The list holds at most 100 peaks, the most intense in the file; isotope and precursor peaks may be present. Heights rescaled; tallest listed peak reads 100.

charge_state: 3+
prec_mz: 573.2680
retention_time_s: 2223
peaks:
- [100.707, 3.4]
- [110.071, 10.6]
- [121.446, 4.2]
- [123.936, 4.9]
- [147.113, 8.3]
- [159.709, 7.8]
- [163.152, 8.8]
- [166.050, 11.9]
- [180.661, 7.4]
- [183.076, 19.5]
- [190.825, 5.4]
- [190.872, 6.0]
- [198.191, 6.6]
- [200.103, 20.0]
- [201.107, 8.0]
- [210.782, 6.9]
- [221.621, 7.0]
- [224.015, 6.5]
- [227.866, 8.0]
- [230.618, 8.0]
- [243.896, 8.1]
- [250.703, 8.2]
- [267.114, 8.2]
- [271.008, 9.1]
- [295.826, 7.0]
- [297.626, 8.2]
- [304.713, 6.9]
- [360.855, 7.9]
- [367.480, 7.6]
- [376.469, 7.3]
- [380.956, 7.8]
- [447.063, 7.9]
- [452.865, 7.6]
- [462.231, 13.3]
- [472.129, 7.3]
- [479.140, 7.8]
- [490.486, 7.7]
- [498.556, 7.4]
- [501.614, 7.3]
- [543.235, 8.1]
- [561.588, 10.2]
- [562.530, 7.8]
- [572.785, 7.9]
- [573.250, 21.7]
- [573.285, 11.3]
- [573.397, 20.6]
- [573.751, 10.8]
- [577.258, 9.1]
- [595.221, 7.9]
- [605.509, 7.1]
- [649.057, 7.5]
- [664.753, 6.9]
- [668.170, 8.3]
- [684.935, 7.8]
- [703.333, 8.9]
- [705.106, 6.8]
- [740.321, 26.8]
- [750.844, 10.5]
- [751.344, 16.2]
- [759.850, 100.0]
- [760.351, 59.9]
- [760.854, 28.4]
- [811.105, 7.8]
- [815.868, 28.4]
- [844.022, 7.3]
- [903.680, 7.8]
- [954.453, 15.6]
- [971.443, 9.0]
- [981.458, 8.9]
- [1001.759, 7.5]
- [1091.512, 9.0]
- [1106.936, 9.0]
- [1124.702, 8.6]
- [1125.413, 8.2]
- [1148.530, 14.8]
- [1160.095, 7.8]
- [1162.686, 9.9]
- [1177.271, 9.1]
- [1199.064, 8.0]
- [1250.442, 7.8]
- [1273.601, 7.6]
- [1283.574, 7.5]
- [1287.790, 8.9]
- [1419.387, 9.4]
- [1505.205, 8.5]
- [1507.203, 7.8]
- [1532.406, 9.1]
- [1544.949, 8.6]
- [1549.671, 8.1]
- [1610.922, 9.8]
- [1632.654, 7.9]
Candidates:
1) AQGGANAGHTIYDETGR, high, 90%
Modified residues: none
Elemental formula: C70H108N24O27
Calculated mass: 1716.7816 Da
Explained intensity: 35%
Bond coverage: 7 of 16
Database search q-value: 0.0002
Protein's organism: Chlamydomonas reinhardtii
Observed mass: 1716.782 Da
Peak annotations: 110.071 (immonium H) | 183.076 (b(2)-NH3+) | 200.103 (b(2)+) | 462.231 (y(4)+) | 577.258 (y(5)+) | 740.321 (y(6)+) | 750.844 (y(15)-H2O++) | 751.344 (y(15)-NH3++) | 759.850 (y(15)++) | 760.351 (y(15)++ 13C) | 760.854 (y(15)++ 13C2) | 954.453 (y(8)+) | 1091.512 (y(9)+) | 1148.530 (y(10)+)

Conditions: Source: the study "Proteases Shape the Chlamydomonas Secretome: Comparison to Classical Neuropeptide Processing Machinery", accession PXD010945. Material from Chlamydomonas reinhardtii was analysed. Soluble secretome of mating Chlamydomonas reinhardtii gametes (plus and minus mixed) was analysed to find proteases and cleaved extracellular matrix proteins such as pherophorins. Proteins were fractionated by SDS-PAGE gel slices and identified by LC-MS/MS. Runs are replicate secretome preparations without a comparison between conditions. Conditions of this sample: material: soluble secretome of mating gametes; extract: SDS-PAGE gel slice, tryptic digest. The proteins were cleaved with trypsin. MS/MS acquired on Orbitrap Fusion.